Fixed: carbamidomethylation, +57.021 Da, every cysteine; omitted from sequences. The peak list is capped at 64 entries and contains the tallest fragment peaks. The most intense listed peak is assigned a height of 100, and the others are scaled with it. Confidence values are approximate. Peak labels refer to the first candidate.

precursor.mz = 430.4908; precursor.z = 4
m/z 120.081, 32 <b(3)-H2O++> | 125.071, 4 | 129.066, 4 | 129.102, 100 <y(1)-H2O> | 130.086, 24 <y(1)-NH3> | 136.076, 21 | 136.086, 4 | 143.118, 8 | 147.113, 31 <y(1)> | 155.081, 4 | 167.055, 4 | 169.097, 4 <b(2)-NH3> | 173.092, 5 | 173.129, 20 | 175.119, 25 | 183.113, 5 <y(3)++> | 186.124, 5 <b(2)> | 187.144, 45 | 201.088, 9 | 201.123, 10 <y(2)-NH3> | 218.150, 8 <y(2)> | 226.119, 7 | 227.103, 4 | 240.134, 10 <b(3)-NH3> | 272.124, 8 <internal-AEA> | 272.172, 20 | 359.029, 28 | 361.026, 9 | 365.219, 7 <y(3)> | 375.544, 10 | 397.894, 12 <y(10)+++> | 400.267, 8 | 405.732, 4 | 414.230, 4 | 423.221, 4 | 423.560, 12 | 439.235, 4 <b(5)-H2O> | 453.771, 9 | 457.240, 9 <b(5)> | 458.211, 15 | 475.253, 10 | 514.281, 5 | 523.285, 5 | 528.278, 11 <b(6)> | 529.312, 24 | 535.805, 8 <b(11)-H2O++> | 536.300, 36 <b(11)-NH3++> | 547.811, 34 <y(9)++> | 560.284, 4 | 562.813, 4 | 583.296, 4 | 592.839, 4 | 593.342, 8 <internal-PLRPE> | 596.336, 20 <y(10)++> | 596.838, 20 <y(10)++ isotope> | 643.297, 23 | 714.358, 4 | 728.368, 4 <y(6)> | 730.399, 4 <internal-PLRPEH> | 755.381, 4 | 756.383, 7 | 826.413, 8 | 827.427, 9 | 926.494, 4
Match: GKAEAAPPLRPEHFAK
ID confidence: 0.99
PTMs: none
Formula: C78H123N23O21
Calculated monoisotopic mass: 1717.9264 Da
Error: +4.5 ppm
Matched intensity: 50%
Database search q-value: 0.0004
Probable co-eluting peptide: RWDQGLEKPR, charge 3, m/z 428.90; its peaks: y(1) 175.119, y(2) 272.172, y(3) 400.267, y(4) 529.312, b(5) 643.297, b(6) 756.383

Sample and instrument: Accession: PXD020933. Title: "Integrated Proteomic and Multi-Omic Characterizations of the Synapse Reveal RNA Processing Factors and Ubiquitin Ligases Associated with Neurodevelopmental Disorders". Species listed for the study: Homo sapiens and Mus musculus. Digested with trypsin. Acquired on Q Exactive with HCD.